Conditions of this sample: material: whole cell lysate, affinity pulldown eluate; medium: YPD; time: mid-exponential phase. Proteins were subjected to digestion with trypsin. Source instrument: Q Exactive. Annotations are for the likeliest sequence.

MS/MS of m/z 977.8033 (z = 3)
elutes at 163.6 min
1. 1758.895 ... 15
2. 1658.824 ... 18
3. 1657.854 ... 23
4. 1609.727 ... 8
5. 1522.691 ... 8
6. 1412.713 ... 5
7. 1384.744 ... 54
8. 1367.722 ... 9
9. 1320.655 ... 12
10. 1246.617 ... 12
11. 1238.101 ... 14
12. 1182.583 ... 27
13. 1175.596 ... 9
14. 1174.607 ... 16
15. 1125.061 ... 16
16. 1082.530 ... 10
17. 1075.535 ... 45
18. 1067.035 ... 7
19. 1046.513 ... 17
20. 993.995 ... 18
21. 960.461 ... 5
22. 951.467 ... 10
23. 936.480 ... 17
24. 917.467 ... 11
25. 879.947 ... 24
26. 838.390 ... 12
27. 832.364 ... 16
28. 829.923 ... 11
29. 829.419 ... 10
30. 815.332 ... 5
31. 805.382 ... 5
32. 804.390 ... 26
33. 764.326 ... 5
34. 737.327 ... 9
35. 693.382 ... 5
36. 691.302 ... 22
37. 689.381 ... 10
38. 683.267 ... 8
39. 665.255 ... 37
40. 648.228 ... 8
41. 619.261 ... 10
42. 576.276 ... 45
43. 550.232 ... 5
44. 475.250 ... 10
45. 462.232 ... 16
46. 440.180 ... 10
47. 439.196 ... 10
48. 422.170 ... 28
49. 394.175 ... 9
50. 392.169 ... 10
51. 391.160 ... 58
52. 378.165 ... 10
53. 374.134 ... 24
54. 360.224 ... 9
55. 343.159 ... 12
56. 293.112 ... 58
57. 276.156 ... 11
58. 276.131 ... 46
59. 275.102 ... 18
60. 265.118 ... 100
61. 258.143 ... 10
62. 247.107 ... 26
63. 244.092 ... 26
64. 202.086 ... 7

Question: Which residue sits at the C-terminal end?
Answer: K, lysine.

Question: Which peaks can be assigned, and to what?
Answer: 276.156 y2 | 462.232 y3 | 576.276 y4 | 691.302 y5 | 804.390 y6 | 917.467 y7 | 1046.513 y8 | 1174.607 y9 | 1384.744 y11 | 1657.854 y14 | 829.419 y14++ | 1758.895 y15 | 879.947 y15++ | 936.480 y16++ | 993.995 y17++ | 1075.535 y18++ | 1125.061 y19++ | 1182.583 y20++ | 1246.617 y21++ | 293.112 b2 | 440.180 b3 | 683.267 b5 | 258.143 y2-H2O | 1367.722 y11-NH3 | 1067.035 y18-NH3++ | 1238.101 y21-NH3++ | 275.102 b2-H2O | 422.170 b3-H2O | 550.232 b4-H2O | 665.255 b5-H2O | 764.326 b6-H2O | 265.118 a2 | 244.092 internal QD | 276.131 internal FQ | 343.159 internal QDV | 378.165 internal DVY | 391.160 internal FQD | 439.196 internal YFQ | 829.923 y14++ iso1

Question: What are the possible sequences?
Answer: EYFQDVYDLTGSEPIKEIIDNWEK (99%)

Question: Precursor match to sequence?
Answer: The calculated m/z comes out at 977.8027, for an error of +0.6 ppm.

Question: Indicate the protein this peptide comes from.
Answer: Fatty acid synthase subunit beta (FAS1, P07149), residues 2024 to 2047.